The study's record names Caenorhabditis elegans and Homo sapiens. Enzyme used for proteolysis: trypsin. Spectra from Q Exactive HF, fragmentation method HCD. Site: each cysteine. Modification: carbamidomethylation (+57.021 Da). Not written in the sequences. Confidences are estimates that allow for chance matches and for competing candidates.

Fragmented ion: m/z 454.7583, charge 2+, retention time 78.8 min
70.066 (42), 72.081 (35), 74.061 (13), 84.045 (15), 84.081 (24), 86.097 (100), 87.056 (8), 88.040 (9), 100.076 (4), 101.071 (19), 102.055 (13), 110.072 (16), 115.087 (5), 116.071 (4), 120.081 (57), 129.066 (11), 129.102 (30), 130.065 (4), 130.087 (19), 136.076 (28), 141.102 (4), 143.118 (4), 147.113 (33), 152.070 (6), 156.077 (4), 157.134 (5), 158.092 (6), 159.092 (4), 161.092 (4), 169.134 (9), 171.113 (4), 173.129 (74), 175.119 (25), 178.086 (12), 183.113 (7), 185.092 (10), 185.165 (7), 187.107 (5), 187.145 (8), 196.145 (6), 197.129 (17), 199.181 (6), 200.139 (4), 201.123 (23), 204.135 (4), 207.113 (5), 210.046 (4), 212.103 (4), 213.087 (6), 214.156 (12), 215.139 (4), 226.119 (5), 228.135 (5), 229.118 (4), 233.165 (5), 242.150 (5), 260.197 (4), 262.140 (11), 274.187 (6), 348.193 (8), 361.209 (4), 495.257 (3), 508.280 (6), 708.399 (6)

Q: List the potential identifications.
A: TVSIFVDK
Chance of being right: 95%
Alternatives: none close

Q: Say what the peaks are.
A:
imm(V) 72.081
a1 74.061
imm(K-17) 84.081
imm(L/I) 86.097
imm(D) 88.040
imm(F) 120.081
y1-18 129.102
y1-17 130.087
y1 147.113
a2 173.129
b2-18 183.113
internal-VS 187.107
b2 201.123
y2 262.140
internal-SIF 348.193
y3 361.209
y4 508.280
y6 708.399